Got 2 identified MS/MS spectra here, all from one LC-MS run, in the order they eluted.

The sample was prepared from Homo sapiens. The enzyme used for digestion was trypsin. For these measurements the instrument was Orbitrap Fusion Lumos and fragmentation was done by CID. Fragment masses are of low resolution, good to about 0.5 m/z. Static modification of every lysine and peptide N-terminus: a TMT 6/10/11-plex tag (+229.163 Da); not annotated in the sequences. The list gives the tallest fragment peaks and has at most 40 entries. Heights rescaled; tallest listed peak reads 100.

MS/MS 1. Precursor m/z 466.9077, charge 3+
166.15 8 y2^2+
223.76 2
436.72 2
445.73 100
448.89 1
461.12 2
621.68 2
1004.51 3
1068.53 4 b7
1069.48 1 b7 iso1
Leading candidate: GM(ox)NYLEDRR [probable]
Theoretical neutral mass: 1397.6924 Da
Explained intensity: 10%
Cleavages seen: 1 of 8
From protein: Epidermal growth factor receptor (EGFR, P00533)
Neutral mass: 1397.701 Da
Order taken from the database: G1-D7

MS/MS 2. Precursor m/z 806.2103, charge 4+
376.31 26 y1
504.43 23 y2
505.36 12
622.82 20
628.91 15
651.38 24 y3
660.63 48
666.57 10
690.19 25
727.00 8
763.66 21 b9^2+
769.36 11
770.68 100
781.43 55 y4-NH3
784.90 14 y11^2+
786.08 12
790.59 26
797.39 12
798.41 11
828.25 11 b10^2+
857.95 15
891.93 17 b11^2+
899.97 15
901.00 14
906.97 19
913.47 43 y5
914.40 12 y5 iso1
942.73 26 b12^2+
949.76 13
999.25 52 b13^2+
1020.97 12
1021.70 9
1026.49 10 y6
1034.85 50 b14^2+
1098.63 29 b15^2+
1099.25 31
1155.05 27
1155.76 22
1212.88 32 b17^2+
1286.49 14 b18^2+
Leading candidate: NLLELEVQKEQTLAQIDFM(ox)QK [secure]
Theoretical neutral mass: 3220.7986 Da
Explained intensity: 48%
Cleavages seen: 12 of 20
From protein: Outer kinetochore KNL1 complex subunit KNL1 (KNL1, Q8NG31)
Neutral mass: 3220.812 Da
Order taken from the database: N1-K9